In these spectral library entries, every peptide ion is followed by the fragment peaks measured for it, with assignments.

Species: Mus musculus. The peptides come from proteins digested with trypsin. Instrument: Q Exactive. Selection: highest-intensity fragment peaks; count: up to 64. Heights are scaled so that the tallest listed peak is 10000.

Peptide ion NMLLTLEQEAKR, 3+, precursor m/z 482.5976
120.081	2137
125.070	1290
129.102	1783
130.086	339
136.075	3301
142.122	1213
143.117	463
146.060	323
147.112	308
153.066	2700
159.058	599
169.133	485
170.059	308
170.092	10000
173.128	294
175.118	4290 (y1)
187.144	6787 (internal-LT-CO)
191.081	317
197.128	1343 (internal-LT-H2O)
199.180	3765 (internal-LL-CO)
201.069	520
215.138	3804 (internal-LT)
217.136	1438
218.095	5879 (a2)
226.137	292
227.174	2450 (internal-LL)
229.064	1978 (b2-NH3)
243.133	409 (internal-LE)
246.090	2595 (b2)
247.107	332
254.132	309
258.108	479 (internal-EQ)
283.109	446
285.202	345 (y2-H2O)
286.186	466 (y2-NH3)
297.126	433
297.431	279
300.136	1069
303.213	450 (y2)
310.212	1440 (internal-LLT-H2O)
319.110	1113
325.121	1700
328.221	299 (internal-LLT)
342.148	458 (b3-NH3)
359.174	2035 (b3)
371.192	309 (internal-LEQ)
371.696	500 (y6-H2O 2+)
374.250	3228 (y3)
380.701	469 (y6 2+)
437.153	1565
437.242	600 (y7 2+)
473.227	318
478.758	281 (y8-H2O 2+)
487.767	1375 (y8 2+)
503.294	2996 (y4)
544.310	471 (y9 2+)
614.327	1259 (y5-NH3)
631.351	5483 (y5)
742.384	1159 (y6-H2O)
743.374	602 (y6-NH3)
760.392	7324 (y6)
760.456	353
873.476	4792 (y7)
974.525	3970 (y8)
Confidence: 0.99